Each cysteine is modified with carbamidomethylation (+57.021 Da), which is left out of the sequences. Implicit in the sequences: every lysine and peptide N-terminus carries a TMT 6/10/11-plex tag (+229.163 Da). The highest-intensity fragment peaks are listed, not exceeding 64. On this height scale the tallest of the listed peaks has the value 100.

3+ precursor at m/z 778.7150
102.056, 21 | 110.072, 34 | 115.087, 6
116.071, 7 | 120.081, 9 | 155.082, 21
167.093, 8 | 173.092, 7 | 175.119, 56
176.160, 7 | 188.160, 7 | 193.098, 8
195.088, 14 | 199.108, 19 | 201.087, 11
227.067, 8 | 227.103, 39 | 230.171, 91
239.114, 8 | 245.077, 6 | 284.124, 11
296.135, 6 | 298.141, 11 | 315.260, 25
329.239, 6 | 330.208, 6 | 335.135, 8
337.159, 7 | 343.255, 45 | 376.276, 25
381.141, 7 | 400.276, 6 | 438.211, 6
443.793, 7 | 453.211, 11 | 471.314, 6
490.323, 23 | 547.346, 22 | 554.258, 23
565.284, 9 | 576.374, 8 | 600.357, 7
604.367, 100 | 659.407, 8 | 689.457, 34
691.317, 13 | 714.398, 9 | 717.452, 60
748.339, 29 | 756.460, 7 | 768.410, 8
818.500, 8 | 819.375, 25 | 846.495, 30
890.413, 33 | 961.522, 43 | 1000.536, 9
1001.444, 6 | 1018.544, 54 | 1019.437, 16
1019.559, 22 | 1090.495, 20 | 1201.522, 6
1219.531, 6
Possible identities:
  IFGGIEDGPEAEAAGHTYDR	0.99
Mods: only the fixed ones
Calculated monoisotopic mass: 2333.1127 Da
Explained intensity: 84%
Cleavages seen: 17 of 19
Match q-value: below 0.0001
Source protein: GTP-binding protein RAD (Rrad, O88667)
Residues: 110-129
Taxon: Mus musculus
Observed mass: 2333.123 Da
Stretches of unproven order: A11-E12, Y18-D19
Peak identities:
102.056, 21 E immonium | 110.072, 34 H immonium | 115.087, 6 unassigned
116.071, 7 unassigned | 120.081, 9 F immonium | 155.082, 21 GP internal
167.093, 8 GH-CO internal | 173.092, 7 EA-CO internal | 175.119, 56 y1
176.160, 7 unassigned | 188.160, 7 unassigned | 193.098, 8 unassigned
195.088, 14 GH internal | 199.108, 19 PE-CO internal | 201.087, 11 EA internal
227.067, 8 ED-H2O internal | 227.103, 39 PE internal | 230.171, 91 intact tag
239.114, 8 HT internal | 245.077, 6 ED internal | 284.124, 11 GPE internal
296.135, 6 GHT internal | 298.141, 11 PEA internal | 315.260, 25 a1
329.239, 6 unassigned | 330.208, 6 unassigned | 335.135, 8 unassigned
337.159, 7 y5-H2O²⁺ | 343.255, 45 b1 | 376.276, 25 unassigned
381.141, 7 unassigned | 400.276, 6 unassigned | 438.211, 6 unassigned
443.793, 7 unassigned | 453.211, 11 y3 | 471.314, 6 unassigned
490.323, 23 b2 | 547.346, 22 b3 | 554.258, 23 y4
565.284, 9 unassigned | 576.374, 8 a4 | 600.357, 7 unassigned
604.367, 100 b4 | 659.407, 8 unassigned | 689.457, 34 a5
691.317, 13 y5 | 714.398, 9 unassigned | 717.452, 60 b5
748.339, 29 y6 | 756.460, 7 unassigned | 768.410, 8 unassigned
818.500, 8 a6 | 819.375, 25 y7 | 846.495, 30 b6
890.413, 33 y8 | 961.522, 43 b7 | 1000.536, 9 b8-H2O
1001.444, 6 y9-H2O | 1018.544, 54 b8 | 1019.437, 16 unassigned
1019.559, 22 unassigned | 1090.495, 20 y10 | 1201.522, 6 y11-H2O
1219.531, 6 y11

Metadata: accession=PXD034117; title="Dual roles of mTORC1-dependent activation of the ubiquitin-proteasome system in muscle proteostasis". The specimen is from Mus musculus. Conditions of this sample: material: skeletal muscle. Proteolytic enzyme: trypsin. Recorded on Q Exactive HF.